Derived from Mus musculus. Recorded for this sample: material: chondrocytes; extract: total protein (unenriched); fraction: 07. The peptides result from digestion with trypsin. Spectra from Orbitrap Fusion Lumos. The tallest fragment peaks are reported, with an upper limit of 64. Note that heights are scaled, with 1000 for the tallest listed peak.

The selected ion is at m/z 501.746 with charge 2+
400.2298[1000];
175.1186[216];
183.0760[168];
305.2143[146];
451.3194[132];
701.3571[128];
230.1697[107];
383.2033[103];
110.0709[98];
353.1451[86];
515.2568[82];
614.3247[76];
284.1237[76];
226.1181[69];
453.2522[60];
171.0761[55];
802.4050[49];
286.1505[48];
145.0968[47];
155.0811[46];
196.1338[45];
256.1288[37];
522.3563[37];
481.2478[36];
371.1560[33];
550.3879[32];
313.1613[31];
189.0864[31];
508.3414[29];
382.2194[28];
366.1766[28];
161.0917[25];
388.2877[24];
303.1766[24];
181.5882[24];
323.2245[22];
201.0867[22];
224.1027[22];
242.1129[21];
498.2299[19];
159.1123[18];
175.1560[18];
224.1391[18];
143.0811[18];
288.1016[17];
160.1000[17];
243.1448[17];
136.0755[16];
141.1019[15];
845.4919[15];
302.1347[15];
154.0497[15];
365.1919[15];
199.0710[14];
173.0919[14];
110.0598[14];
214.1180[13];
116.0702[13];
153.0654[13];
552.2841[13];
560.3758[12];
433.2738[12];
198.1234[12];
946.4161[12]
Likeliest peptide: [+42.0106]-SATSVDPQR
Posterior probability: 0.99
Share of listed intensity explained: 62% | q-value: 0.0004 | Precursor neutral mass: 1001.477 Da | Order taken from the database: S1-A2
Peaks accounted for: internal-TS-CO at 161.0917; internal-TS-H2O at 171.0761; a2 at 173.0919; y1 at 175.1186; b2-H2O at 183.0760; internal-TS at 189.0864; internal-PQ-CO at 198.1234; b2 at 201.0867; internal-PQ at 226.1181; b3-H2O at 284.1237; y2-NH3 at 286.1505; b3 at 302.1347; y2 at 303.1766; b4-H2O at 371.1560; y3-H2O at 382.2194; y3-NH3 at 383.2033; y3 at 400.2298; y4-NH3 at 498.2299; y4 at 515.2568; y5 at 614.3247; y6 at 701.3571; y7 at 802.4050